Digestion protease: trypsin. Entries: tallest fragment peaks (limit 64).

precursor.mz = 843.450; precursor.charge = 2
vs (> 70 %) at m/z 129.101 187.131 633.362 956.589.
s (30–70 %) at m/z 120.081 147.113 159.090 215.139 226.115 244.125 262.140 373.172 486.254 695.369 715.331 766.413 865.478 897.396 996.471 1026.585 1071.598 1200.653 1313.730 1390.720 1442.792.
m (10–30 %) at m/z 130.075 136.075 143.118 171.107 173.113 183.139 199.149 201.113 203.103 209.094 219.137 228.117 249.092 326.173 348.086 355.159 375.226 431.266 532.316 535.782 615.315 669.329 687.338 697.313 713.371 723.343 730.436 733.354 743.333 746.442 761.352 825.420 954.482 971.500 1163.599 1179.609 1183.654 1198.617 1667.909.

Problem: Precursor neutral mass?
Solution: Evaluating 2 × (m/z − 1.00728) gives 1684.885 Da.

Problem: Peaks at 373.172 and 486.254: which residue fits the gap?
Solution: Observed difference: 113.082. Matching residue: leucine or isoleucine (L/I). Residue mass: 113.084.

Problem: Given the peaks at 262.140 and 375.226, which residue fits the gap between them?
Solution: A difference of 113.086 is observed; it matches leucine or isoleucine (L/I), residue mass 113.084.

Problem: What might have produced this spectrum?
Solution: DKELEDILNQILDK
Confidence in the match: almost certain, 99%

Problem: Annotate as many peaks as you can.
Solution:
- y8, 956.589
- y1-H2O, 129.101
- y10, 1200.653
- y11, 1313.730
- y9, 1071.598
- b4, 486.254
- b2-H2O, 226.115
- b3, 373.172
- y1, 147.113
- b2, 244.125
- y2, 262.140
- y12, 1442.792
- b3-H2O, 355.159
- y3, 375.226
- b9++, 535.782
- y6-NH3, 713.371
- b10, 1198.617
Probably mixed in: AVGDNDPLDVLEIGEQVAYTGQVK (3+), giving y6 695.369, y7 766.413, y8 865.478, b9 897.396, b10 996.471, y11 1179.609